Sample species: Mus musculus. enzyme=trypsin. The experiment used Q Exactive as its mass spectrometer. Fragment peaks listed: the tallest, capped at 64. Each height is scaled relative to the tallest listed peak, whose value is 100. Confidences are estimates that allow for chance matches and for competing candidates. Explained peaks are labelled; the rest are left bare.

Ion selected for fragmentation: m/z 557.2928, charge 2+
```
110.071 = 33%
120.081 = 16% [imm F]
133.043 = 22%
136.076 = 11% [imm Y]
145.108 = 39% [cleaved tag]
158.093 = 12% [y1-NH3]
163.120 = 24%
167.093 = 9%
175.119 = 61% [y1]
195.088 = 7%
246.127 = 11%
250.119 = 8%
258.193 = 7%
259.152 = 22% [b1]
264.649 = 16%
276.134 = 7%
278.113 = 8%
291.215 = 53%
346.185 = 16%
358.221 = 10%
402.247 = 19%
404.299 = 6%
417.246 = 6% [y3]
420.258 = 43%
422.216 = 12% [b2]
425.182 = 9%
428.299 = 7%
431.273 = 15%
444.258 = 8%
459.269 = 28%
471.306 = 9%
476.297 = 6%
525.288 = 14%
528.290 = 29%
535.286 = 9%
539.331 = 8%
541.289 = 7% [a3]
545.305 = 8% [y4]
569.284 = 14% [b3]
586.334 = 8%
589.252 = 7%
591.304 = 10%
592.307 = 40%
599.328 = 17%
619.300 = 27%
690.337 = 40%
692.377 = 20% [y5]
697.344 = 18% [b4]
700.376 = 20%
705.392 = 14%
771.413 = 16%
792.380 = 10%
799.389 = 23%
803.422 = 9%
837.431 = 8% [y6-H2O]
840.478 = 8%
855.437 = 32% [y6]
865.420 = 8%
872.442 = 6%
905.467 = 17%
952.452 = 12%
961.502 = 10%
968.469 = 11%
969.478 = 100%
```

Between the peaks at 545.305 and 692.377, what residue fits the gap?
The gap equals 147.072 and corresponds to phenylalanine (F), which has a residue mass of 147.068.

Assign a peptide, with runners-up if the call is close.
(itraq4)-NYFQLER 99%

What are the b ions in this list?
b1, b2, b3 and b4.

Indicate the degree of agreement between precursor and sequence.
Theoretical m/z 557.2941; mass error -2.3 ppm.

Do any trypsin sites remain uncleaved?
Zero missed sites.